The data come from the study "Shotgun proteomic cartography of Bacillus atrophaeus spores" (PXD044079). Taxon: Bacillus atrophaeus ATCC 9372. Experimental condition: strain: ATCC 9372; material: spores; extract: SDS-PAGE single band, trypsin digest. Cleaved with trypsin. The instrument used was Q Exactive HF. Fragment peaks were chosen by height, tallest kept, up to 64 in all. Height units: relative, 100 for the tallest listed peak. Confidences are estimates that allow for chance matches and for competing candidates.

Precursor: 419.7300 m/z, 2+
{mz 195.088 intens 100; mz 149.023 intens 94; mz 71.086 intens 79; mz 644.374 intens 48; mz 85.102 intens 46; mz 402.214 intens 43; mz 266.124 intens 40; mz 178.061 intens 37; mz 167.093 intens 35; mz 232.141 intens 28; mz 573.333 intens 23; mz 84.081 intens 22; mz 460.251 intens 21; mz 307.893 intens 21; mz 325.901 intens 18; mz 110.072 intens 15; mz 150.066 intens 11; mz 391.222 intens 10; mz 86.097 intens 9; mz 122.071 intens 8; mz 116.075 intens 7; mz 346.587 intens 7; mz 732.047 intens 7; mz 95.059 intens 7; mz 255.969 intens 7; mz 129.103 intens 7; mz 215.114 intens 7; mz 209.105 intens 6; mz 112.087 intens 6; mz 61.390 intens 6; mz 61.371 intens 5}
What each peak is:
b2 195.088
y6 644.374
b3 266.124
a2 167.093
y2 232.141
y5 573.333
y4 460.251
imm. H 110.072
y7^2 391.222
imm. L/I 86.097
y2-17 215.114
HA internal 209.105
imm. R-17 112.087
Proposed peptides:
- GHAIVEGR	very strong
Calculated monoisotopic mass: 837.4457 Da
Precursor mass error: -0.3 ppm
Matched intensity: 45%
Cleavages seen: 5 of 7
Protein's organism: Bacillus atrophaeus
Observed mass: 837.445 Da
Order not shown by the fragments: V5-E6, G7-R8